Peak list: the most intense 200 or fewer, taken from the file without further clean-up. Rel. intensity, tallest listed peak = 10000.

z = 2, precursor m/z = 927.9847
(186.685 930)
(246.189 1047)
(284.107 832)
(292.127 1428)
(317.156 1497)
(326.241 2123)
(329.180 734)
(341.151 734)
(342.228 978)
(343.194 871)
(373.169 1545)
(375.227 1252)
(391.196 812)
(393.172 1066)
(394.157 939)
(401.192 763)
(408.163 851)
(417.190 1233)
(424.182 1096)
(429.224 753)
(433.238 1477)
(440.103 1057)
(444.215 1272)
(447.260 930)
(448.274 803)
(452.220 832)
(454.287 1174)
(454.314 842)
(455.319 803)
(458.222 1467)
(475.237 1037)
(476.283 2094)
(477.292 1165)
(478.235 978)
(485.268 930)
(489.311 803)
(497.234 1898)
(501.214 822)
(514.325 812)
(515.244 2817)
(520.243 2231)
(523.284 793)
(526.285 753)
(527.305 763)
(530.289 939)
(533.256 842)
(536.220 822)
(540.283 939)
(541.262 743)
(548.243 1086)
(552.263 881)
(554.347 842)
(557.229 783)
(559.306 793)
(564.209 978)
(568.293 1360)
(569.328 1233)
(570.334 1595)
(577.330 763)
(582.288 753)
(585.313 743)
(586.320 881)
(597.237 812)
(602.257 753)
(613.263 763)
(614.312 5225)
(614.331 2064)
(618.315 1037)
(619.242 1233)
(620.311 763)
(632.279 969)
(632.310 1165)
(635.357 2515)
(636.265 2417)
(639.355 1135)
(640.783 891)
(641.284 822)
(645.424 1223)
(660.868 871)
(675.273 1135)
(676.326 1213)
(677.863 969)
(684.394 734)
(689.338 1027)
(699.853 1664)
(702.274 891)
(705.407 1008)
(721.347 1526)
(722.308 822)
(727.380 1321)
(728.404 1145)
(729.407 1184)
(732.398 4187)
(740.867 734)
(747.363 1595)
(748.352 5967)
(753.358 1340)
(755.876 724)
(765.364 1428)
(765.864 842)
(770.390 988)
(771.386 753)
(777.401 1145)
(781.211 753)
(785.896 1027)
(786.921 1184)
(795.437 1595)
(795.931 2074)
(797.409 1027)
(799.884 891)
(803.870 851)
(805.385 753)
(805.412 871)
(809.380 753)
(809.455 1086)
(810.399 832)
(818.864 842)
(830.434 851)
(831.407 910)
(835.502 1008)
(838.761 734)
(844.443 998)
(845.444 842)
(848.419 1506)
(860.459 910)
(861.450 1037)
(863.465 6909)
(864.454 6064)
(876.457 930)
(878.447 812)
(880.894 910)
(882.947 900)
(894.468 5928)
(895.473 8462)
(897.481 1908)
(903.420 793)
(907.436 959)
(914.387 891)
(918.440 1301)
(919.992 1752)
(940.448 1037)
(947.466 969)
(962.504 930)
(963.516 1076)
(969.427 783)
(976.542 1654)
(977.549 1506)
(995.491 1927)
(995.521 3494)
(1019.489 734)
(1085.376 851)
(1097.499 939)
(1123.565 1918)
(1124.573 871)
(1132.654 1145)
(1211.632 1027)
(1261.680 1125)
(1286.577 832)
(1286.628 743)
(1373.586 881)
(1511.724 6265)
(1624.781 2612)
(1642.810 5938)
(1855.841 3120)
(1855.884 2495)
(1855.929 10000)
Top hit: IVIQDYQTPYGTTLSR
ID confidence: high, 99%
Other candidates: nothing close
Modifications: none
Explained intensity: 19%
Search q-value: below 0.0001
Source protein: Translation initiation factor eIF2B subunit delta (tif224, Q09924)
Residues: 173-188
Order not fixed by the main ion series: I1-V2, Q4-D5, Y10-G11, T13-R16
Explained peaks: 476.283 y4, 577.330 y5, 797.409 y7, 894.468 y8, 995.521 y9, 1123.565 y10, 1286.628 y11, 765.364 y13++, 1642.810 y14, 326.241 b3, 569.328 b5, 732.398 b6, 860.459 b7, 876.457 y8-H2O, 1511.724 y13-H2O, 1624.781 y14-H2O, 520.243 int. IQDY, 765.864 y13++ isotope, 1124.573 y10 isotope

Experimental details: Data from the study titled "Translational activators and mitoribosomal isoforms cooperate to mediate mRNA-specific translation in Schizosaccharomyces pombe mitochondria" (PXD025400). Species: Schizosaccharomyces pombe 927. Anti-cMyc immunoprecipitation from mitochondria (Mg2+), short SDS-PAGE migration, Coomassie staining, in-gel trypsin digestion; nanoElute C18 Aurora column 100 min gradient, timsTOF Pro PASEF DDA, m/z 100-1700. Conditions of this sample: material: mitochondria; extract: anti-cMyc immunoprecipitate. Digestion enzyme: trypsin. Note that the instrument was timsTOF Pro.